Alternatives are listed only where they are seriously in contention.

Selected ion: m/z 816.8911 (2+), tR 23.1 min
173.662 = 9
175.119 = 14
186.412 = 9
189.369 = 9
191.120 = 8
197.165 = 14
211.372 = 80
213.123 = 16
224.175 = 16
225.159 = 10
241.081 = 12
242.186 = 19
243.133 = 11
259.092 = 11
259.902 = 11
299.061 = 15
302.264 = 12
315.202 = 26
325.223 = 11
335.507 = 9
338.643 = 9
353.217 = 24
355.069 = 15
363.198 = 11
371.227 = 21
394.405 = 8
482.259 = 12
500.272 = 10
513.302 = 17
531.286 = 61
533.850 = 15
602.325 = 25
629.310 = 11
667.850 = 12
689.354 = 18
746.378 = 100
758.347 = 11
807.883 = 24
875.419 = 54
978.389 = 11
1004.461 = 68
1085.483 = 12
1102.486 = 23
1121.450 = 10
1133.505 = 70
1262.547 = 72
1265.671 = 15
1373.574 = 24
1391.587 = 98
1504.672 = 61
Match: KLEEEEEGSAPATSR
Conf.: 0.99
Chemical formula: C66H109N19O29
Calculated monoisotopic mass: 1631.7639 Da
Error: +2.3 ppm
Protein match: Targeting protein for Xklp2 (Tpx2, A2APB8)
Taxon: Mus musculus
Observed mass: 1631.768 Da
Stretches of unproven order: P11-A12, T13-S14
Fragment matches: y1 at 175.12 | y3 at 363.20 | y5 at 531.29 | y6 at 602.33 | y7 at 689.35 | y8 at 746.38 | y9 at 875.42 | y10 at 1004.46 | y11 at 1133.51 | y12 at 1262.55 | y13 at 1391.59 | y14 at 1504.67 | b2 at 242.19 | b3 at 371.23 | b4 at 500.27 | b5 at 629.31 | b10 at 1102.49 | y13-H2O at 1373.57 | b2-H2O at 224.18 | b2-NH3 at 225.16 | b3-H2O at 353.22 | b4-H2O at 482.26 | precursor-H2O(2+) at 807.88 | internal EE-H2O at 241.08 | internal LE at 243.13 | internal EE at 259.09

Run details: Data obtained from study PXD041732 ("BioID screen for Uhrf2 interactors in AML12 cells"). The sample comes from Mus musculus. The protease here was trypsin. Measured on Q Exactive HF.